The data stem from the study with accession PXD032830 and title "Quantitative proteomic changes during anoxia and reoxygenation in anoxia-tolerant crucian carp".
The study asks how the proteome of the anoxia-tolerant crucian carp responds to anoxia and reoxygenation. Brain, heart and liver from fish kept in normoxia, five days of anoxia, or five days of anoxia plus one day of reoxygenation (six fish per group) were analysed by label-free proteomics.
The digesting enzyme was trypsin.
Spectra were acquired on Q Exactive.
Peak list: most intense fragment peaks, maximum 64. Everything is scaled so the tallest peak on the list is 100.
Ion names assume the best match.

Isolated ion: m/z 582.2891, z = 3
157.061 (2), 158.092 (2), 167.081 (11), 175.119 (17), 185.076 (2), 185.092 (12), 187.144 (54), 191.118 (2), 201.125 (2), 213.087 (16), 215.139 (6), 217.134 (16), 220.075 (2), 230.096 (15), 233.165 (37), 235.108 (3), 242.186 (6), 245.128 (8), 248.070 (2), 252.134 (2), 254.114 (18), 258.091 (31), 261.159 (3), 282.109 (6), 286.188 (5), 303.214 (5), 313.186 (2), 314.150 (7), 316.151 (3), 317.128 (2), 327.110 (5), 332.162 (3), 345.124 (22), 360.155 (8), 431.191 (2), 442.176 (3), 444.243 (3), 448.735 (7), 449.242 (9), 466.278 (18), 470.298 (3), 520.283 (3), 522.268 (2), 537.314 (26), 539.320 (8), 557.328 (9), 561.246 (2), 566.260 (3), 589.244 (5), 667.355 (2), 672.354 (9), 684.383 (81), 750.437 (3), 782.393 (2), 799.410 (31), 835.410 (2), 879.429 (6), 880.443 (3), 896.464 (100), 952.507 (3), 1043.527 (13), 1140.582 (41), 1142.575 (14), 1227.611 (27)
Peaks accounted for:
175.12 y1 +R
303.21 y2 +K
466.28 y3 +Y
537.31 y4 +A
684.38 y5 +F
799.41 y6 +D
896.46 y7 +P
448.74 y7^2
1043.53 y8 +F
522.27 y8^2
1140.58 y9 +P
1227.61 y10 +S
261.16 b2 +FI
158.09 y1-NH3
286.19 y2-NH3
520.28 y4-NH3
667.36 y5-NH3
879.43 y7-NH3
233.17 a2
167.08 int SP-H2O
185.09 int SP
213.09 int PD
217.13 int PF-CO
220.08 int C(cam)S-CO
230.10 int PC(cam)-CO
235.11 int AY
245.13 int PF
248.07 int C(cam)S
258.09 int PC(cam)
314.15 int SPF-H2O
327.11 int PC(cam)S-H2O
332.16 int SPF
345.12 int PC(cam)S
360.16 int FPD
431.19 int PDFA
442.18 int PC(cam)SP
589.24 int PC(cam)SPF
ID: FIPC(cam)SPFPDFAYKR
Confidence: very high
Modifications: carbamidomethylation on C4
Formula: C84H117N19O20S
Error: +0.7 ppm
Precursor neutral mass: 1743.845 Da
Order not shown by the fragments: F1-I2, P3-C4